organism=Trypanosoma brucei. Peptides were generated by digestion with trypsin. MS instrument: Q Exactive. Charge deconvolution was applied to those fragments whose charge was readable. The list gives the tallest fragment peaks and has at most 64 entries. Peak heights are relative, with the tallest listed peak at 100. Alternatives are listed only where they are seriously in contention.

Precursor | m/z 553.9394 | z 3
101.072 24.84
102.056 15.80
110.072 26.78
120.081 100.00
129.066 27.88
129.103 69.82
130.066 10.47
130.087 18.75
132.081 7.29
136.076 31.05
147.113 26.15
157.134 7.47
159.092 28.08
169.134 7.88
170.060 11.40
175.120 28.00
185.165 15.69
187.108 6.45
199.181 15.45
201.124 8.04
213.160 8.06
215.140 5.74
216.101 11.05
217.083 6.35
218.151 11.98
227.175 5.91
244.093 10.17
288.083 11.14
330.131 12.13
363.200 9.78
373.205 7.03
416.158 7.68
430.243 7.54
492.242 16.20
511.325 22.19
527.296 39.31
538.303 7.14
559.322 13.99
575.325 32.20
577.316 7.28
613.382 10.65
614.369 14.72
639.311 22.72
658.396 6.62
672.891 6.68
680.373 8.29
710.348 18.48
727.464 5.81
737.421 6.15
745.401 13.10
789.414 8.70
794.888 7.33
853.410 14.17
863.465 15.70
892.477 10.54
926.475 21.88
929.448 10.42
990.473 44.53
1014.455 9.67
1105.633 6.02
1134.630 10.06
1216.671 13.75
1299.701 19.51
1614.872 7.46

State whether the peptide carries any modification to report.
Yes, as follows: oxidation on M12.

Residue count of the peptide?
15 residues long.

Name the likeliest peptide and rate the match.
  AGDDVLVHYDPM[+15.9949]IAK 0.99

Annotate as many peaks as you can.
mz,ion
129.103,y(1)-H2O
990.473,y(8)
575.325,y(5)
136.076,imm Y
129.066,b(2)
110.072,imm H
147.113,y(1)
101.072,a(2)
511.325,y(5)-CH4SO
926.475,y(8)-CH4SO
130.087,y(1)-NH3
853.410,y(7)
330.131,internal-DDV
218.151,y(2)
288.083,internal-GDD
216.101,a(3)
244.093,b(3)
789.414,y(7)-CH4SO
201.124,y(2)-NH3
416.158,internal-HYD
794.888,y(14)++